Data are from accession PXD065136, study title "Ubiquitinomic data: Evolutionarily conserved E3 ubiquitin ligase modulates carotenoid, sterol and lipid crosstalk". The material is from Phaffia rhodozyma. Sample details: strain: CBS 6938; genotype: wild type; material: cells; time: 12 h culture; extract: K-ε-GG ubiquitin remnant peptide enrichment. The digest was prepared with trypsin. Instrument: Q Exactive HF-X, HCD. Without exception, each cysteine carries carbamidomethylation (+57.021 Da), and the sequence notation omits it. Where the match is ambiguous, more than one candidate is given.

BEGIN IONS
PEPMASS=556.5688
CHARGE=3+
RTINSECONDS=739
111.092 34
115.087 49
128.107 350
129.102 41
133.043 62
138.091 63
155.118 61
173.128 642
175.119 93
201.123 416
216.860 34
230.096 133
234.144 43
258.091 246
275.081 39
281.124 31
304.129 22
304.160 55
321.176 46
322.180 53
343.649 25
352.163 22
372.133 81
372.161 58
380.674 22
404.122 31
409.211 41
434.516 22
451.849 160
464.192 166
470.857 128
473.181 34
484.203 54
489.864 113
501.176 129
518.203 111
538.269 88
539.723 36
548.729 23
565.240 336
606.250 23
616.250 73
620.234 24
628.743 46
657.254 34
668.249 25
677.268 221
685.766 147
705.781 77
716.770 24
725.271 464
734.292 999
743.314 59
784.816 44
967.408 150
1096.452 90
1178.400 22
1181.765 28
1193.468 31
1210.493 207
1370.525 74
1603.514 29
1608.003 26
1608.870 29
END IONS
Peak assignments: y1 +R (175.119), y2 +E (304.160), y3 +C (464.192), y4 +T (565.240), y5 +C (725.271), y6 +K(+114.04) (967.408), y6 2+ (484.203), y7 +E (1096.452), y7 2+ (548.729), y8 +N (1210.493), y9 +C (1370.525), y9 2+ (685.766), y10 2+ +P (734.292), y10 3+ (489.864), y11 2+ +T (784.816), b2 +VT (201.123), y7-H2O 2+ (539.723), y8-NH3 (1193.468), a2 (173.128), PC-CO internal (230.096), PC internal (258.091), CN internal (275.081), PCN internal (372.133), CNE internal (404.122), TPCN internal (473.181), PCNE internal (501.176), PCNEK(+114.04) internal (743.314), Imm-C(cam) (133.043)
Putative IDs:
* VTPCNEK(+114.04)CTCER | confident
Elemental formula: C63H106N22O25S3
Error: -1.0 ppm
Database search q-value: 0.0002
Residues the ladder does not order: none